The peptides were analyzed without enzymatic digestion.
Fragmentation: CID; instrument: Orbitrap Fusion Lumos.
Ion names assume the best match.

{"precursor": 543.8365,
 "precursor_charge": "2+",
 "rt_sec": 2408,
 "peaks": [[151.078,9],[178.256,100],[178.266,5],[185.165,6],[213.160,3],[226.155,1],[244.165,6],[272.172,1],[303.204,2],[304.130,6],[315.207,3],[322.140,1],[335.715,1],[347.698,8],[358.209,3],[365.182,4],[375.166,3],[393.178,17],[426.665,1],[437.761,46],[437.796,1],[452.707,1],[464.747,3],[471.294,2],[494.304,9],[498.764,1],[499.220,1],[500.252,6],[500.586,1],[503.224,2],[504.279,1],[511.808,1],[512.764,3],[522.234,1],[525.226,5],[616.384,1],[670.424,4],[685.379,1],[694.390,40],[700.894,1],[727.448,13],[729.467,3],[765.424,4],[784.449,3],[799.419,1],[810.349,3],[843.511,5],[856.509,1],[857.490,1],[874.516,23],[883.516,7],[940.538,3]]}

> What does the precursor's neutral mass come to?
M = (m/z − 1.00728) × 2 = 1085.658 Da.

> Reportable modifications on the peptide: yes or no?
Modifications to report: none.

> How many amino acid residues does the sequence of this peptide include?
The peptide is 10 residues long.

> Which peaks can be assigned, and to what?
185.17 a2+, 213.16 b2+, 226.16 y2-H2O+, 244.17 y2+, 335.72 y6++, 358.21 y3+, 437.76 y8++, 471.29 y4+, 494.30 y9++, 616.38 b6+, 670.42 y6+, 727.45 y7+, 729.47 b7+, 843.51 b8+, 857.49 y8-NH3+, 874.52 y8+

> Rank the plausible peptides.
VLFGKALNPK - 99%
Probable co-eluting peptide: RLWQTVVGK, 2+, precursor 543.82. Ions: 303.20 y3+, 685.38 b5+, 784.45 b6+, 883.52 b7+, 940.54 b8+